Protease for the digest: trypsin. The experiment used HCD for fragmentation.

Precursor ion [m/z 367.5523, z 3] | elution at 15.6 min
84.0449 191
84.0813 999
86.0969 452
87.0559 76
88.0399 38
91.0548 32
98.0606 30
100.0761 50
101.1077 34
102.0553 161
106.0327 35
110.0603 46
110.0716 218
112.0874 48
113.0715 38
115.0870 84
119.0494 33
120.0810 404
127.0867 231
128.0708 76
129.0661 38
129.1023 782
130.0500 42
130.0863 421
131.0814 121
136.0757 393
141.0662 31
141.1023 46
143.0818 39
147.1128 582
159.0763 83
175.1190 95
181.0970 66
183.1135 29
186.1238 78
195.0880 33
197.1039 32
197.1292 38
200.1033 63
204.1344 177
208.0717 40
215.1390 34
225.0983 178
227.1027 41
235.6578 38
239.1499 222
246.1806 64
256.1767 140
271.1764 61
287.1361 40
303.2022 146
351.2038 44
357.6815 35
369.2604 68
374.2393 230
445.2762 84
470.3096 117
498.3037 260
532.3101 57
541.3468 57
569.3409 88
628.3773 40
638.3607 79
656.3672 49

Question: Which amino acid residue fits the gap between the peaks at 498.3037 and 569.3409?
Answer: Observed 71.0372, residue mass 71.0371, matched to alanine (A).

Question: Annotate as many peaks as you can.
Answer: y1 (147.1128), y2 (246.1806), y3 (303.2022), y4 (374.2393), y5 (445.2762), y6 (532.3101), b2 (256.1767), b3 (369.2604), b4 (498.3037), b5 (569.3409), b6 (656.3672), y1-H2O (129.1023), y1-NH3 (130.0863), b2-NH3 (239.1499), b2-NH3++ (120.0810), b6-H2O (638.3607), a4 (470.3096), a5 (541.3468), a6 (628.3773), AAG internal (200.1033), SAAG internal (287.1361), imm(E-H2O) (84.0449), imm(K-NH3) (84.0813), imm(L/I) (86.0969), imm(K) (101.1077), imm(E) (102.0553), imm(R-NH3) (112.0874)

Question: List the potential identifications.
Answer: VRLEASAAGVK
Match confidence: 99%